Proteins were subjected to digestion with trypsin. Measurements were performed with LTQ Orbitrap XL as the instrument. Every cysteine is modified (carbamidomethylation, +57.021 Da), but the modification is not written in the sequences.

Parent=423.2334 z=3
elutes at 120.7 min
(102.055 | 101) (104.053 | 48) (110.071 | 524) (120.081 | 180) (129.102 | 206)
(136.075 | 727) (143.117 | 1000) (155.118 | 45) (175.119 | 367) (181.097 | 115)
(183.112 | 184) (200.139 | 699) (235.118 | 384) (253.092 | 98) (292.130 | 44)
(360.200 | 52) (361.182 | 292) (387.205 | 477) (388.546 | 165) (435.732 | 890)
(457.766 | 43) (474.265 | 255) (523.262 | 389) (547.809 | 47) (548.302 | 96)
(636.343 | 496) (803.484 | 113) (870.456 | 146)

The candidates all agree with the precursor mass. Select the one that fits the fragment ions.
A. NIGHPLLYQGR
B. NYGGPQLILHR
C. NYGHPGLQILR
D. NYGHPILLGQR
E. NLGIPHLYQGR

Select E (NLGIPHLYQGR).

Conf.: 0.99
Fragment annotation:
* 110.071 = imm. H
* 136.075 = imm. Y
* 175.119 = y1
* 200.139 = a2
* 235.118 = int(PH)
* 292.130 = int(YQ)
* 360.200 = y3
* 387.205 = y6²⁺
* 435.732 = y7²⁺
* 523.262 = y4
* 636.343 = y5
* 870.456 = y7